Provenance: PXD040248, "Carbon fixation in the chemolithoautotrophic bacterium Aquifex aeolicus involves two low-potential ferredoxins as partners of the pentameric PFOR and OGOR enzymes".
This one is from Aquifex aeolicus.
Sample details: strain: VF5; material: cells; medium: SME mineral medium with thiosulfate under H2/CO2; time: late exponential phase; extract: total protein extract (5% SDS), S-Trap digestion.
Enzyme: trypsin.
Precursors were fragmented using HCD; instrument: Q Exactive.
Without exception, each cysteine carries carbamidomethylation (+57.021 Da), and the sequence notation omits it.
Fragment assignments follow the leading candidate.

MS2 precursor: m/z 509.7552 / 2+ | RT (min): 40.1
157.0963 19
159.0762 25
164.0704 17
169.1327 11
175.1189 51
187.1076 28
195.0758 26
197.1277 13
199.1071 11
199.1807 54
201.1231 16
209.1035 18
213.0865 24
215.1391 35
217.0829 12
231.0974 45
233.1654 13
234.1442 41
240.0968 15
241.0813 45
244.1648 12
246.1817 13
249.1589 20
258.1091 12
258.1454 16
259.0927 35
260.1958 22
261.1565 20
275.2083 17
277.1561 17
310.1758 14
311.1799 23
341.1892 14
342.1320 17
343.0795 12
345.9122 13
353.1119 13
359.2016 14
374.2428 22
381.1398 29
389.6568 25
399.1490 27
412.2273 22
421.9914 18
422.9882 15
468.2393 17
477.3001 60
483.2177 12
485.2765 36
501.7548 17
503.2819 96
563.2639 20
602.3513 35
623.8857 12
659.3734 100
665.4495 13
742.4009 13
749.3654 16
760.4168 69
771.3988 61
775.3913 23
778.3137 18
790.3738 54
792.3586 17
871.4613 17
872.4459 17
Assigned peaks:
659.3734,y(6)
503.2819,y(4)
760.4168,y(7)
231.0974,a(2)
241.0813,b(2)-H2O
485.2765,y(4)-H2O
259.0927,b(2)
602.3513,y(5)
399.1490,b(4)-H2O
260.1958,y(2)
374.2428,y(3)
342.1320,b(3)-H2O
871.4613,y(8)-H2O
872.4459,y(8)-NH3
258.1454,internal TGV
742.4009,y(7)-H2O
Proposed peptides: {"EETGVENLK": "confident, 99%"}
PTMs: none | Monoisotopic mass: 1017.4979 Da | Error: -2.0 ppm | Explained intensity: 36% | Termini: one end was not made by the enzyme | Order taken from the database: L8-K9